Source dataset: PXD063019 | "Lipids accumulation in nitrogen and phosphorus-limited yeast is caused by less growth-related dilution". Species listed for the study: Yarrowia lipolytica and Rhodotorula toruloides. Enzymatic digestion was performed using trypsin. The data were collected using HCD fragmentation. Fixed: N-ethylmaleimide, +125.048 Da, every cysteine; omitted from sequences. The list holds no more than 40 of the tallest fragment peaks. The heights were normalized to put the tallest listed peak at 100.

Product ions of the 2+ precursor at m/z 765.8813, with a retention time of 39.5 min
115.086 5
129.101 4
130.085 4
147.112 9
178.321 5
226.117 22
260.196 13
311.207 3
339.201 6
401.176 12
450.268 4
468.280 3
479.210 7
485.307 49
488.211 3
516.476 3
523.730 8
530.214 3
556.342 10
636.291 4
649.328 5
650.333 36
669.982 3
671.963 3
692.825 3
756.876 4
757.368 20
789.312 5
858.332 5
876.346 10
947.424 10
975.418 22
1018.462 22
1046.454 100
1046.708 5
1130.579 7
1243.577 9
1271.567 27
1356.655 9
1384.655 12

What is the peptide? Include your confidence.
REDEGMASVAPQIK
Confidence: near certain

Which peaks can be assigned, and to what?
y1-H2O (129.101), y1-NH3 (130.085), y1 (147.112), PQ internal (226.117), y2 (260.196), PQI internal (339.201), b3 (401.176), y4-NH3 (468.280), b9-H2O^2+ (479.210), y4 (485.307), b9^2+ (488.211), b10^2+ (523.730), b4 (530.214), y5 (556.342), b12^2+ (636.291), b13^2+ (692.825), precursor-H2O^2+ (756.876), precursor-NH3^2+ (757.368), b7 (789.312), b8-H2O (858.332), b8 (876.346), a9 (947.424), b9 (975.418), a10 (1018.462), b10 (1046.454), y11 (1130.579), b12 (1271.567), y13-H2O (1356.655), b13 (1384.655)

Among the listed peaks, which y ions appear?
y1, y2, y4, y5 and y11.

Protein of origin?
SART-1 protein (FGENESH: predicted gene_16.133, A0A0K3CVB0, Rhodotorula toruloides), residues 493 to 506; number of other genes with the same peptide: 1.